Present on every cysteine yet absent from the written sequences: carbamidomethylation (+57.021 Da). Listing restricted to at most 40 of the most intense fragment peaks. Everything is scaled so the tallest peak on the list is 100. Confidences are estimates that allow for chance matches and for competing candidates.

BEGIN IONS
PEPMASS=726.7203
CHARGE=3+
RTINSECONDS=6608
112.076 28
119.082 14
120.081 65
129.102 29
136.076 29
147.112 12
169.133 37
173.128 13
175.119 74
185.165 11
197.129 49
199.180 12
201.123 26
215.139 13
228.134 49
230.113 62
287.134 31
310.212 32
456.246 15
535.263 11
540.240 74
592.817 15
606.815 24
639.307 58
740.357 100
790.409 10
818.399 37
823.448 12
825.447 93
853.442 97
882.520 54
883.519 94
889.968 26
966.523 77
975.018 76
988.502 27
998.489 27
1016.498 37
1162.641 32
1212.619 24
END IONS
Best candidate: TQGLEPGLPTPVIITVYSDR and a sodium ion in place of a proton (+21.982 Da), position not fixed by the fragments (prob. 0.90)
Neutral mass: 2177.139 Da
Peak assignments: 175.119: y1 +R; 540.240: y4 +YSD; 639.307: y5 +V; 740.357: y6 +T; 853.442: y7 +I; 966.523: y8 +I; 1162.641: y10 +PV; 889.968: y16++; 975.018: y18++ +GL; 230.113: b2 +TQ; 287.134: b3 +G; 818.399: b8; 1016.498: b10 +PT; 1212.619: b12 +PV; 998.489: b10-H2O; 790.409: a8; 988.502: a10; 169.133: int. PV-CO; 173.128: int. TV-CO; 197.129: int. PV; 201.123: int. TV; 215.139: int. IT; 310.212: int. PVI; 136.076: imm(Y)

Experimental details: Cleavage enzyme: trypsin. Run on Q Exactive HF.